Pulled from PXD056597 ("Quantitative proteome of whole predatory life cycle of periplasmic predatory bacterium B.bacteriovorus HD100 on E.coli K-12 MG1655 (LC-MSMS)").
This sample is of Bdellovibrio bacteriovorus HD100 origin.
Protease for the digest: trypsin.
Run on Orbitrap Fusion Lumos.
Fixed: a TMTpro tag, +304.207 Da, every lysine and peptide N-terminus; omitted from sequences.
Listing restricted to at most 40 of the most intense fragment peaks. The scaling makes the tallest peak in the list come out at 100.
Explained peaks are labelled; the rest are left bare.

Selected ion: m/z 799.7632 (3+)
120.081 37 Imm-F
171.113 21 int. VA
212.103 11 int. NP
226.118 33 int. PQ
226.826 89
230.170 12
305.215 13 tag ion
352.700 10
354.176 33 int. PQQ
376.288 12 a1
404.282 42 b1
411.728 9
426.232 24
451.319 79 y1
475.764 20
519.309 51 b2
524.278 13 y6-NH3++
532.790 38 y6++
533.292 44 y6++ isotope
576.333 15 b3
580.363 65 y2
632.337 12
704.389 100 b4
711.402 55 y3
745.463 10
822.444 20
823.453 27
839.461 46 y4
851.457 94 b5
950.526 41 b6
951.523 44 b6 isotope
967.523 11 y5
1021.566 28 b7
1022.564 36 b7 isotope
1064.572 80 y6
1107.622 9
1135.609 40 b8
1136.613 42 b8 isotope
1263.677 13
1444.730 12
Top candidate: VDGQFVANPTPQQMEK (prob. 99%)
Share of listed intensity explained: 81%; Cleavages seen: 14 of 15; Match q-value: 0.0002; Source protein: Polyribonucleotide nucleotidyltransferase (pnp, Q6MMS2); Residues: 154-169; Protein's organism: Bdellovibrio bacteriovorus